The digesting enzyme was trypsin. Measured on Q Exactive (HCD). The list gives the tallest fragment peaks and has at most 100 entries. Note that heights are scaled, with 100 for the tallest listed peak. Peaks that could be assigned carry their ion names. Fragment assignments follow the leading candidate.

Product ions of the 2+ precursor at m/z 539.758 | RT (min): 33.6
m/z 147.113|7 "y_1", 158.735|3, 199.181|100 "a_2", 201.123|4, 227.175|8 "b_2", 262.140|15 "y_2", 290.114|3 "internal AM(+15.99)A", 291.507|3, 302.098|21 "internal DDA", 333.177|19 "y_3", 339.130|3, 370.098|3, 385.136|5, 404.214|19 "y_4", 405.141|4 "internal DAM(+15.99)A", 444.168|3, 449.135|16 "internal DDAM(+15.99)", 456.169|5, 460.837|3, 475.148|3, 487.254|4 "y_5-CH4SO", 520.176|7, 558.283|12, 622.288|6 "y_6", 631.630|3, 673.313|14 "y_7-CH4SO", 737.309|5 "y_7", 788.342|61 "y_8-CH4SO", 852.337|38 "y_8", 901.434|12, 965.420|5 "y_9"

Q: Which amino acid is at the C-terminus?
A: K = lysine.

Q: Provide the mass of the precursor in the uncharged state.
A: It is 1077.501 Da, since (m/z − 1.00728) × 2 gives that value.

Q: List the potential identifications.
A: LLDDAM(+15.99)AADK
Posterior probability: 99%

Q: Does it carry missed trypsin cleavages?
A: No site was missed.